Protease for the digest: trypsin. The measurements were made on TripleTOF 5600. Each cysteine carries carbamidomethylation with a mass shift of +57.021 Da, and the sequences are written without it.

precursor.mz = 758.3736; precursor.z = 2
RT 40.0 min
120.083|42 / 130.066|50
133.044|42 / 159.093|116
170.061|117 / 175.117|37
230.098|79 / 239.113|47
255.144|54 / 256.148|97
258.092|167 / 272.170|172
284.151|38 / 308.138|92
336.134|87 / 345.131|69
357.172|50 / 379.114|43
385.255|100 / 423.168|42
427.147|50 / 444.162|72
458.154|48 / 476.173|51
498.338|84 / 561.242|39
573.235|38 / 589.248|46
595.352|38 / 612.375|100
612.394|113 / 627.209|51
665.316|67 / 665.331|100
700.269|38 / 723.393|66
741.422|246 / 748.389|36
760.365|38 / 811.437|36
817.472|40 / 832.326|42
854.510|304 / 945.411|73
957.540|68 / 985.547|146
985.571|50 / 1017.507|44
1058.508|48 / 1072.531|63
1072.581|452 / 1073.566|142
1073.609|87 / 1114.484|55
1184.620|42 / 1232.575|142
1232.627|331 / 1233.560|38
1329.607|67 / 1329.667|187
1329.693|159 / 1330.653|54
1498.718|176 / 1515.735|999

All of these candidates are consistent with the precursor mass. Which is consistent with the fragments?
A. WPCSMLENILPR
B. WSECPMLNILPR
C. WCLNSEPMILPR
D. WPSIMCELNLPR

Answer: A
Compare the matched b and y ions: 13 for A, 7 for B, 6 for C and 8 for D.

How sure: 99%
Peaks accounted for: 1515.735 = precursor | 1072.581 = y9 | 1232.627 = y10 | 854.510 = y7 | 741.422 = y6 | 1329.667 = y11 | 272.170 = y2 | 258.092 = int PC | 985.547 = y8 | 159.093 = immonium W | 385.255 = y3 | 665.331 = y11(2+) | 612.375 = y5 | 256.148 = a2 | 498.338 = y4 | 444.162 = b3 | 1114.484 = b9-NH3 | 255.144 = y2-NH3 | 589.248 = int PCSML | 133.044 = immonium C(cam) | 595.352 = y5-NH3 | 175.117 = y1